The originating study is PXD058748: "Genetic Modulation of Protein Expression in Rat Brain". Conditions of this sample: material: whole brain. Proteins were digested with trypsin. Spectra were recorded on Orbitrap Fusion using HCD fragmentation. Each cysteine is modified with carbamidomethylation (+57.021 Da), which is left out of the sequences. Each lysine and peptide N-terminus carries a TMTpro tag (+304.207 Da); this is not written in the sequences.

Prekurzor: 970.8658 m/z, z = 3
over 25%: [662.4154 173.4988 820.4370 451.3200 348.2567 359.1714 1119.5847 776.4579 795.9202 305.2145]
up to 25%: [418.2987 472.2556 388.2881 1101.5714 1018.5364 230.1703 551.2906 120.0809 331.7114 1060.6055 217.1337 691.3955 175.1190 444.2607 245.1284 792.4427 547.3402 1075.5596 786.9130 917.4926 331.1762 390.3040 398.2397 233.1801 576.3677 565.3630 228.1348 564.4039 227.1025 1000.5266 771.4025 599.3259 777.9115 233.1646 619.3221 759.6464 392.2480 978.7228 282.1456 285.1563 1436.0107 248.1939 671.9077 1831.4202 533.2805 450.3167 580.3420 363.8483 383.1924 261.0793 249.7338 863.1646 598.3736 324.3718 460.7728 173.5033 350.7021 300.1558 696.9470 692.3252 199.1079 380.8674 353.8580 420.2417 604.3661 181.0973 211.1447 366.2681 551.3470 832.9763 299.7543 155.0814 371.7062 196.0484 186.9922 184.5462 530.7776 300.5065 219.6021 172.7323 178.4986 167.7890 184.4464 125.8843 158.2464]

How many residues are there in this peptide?
It contains 21 residues.

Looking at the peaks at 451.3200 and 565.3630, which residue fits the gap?
A gap of 114.0430 fits asparagine (N), residue mass 114.0429.

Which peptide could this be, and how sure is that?
IEGSEPTTPFNLFIGNLNPNK (0.99)

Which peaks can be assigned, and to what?
120.0809 [immonium F], 181.0973 [int PT-H2O], 199.1079 [int PT], 217.1337 [int PF-CO], 227.1025 [int EP], 228.1348 [int NL], 245.1284 [int PF], 282.1456 [int PTT-H2O], 285.1563 [int IGN], 300.1558 [int PTT], 305.2145 [tag ion], 331.7114 [y_3++], 359.1714 [int PFN], 390.3040 [a_1], 398.2397 [int IGNL], 418.2987 [b_1], 451.3200 [y_1], 472.2556 [int PFNL], 547.3402 [b_2], 565.3630 [y_2], 576.3677 [a_3], 604.3661 [b_3], 619.3221 [int PFNLF], 662.4154 [y_3], 691.3955 [b_4], 776.4579 [y_4], 792.4427 [a_5], 820.4370 [b_5], 917.4926 [b_6], 1000.5266 [b_7-H2O], 1018.5364 [b_7], 1060.6055 [y_7], 1101.5714 [b_8-H2O], 1119.5847 [b_8]

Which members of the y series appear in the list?
y1, y2, y3, y4 and y7.